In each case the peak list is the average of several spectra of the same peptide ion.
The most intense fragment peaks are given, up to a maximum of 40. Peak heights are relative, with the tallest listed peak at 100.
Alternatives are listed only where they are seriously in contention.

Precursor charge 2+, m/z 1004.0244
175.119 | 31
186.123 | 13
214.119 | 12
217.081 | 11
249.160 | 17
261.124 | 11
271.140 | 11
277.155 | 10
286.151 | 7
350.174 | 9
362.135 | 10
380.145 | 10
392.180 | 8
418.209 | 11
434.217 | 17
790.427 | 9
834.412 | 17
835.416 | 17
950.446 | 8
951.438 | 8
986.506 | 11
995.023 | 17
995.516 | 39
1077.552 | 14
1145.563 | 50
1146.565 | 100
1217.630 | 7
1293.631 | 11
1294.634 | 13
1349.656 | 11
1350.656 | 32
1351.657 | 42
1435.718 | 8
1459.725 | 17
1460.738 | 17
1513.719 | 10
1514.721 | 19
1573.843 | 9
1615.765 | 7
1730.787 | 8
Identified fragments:
175.119,y1
434.217,y3
790.427,y7
1077.552,y10
214.119,b2
271.140,b3
418.209,b4
1217.630,b11
1460.738,b14
1573.843,b15
286.151,y2-NH3
1459.725,y13-NH3
186.123,a2
995.023,p-H2O^2+
995.516,p-NH3^2+
First choice: NVGFIGWRGMVGSVLMQR [90%]
Chemical formula: C89H143N27O22S2
Cleavages seen: 8 of 17
Protein's organism: Escherichia coli
Stretches of unproven order: N1-V2, I5-R8, G9-V11, G12-V14, M16-Q17

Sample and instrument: The biological material was derived from Escherichia coli. Fragmentation method: HCD.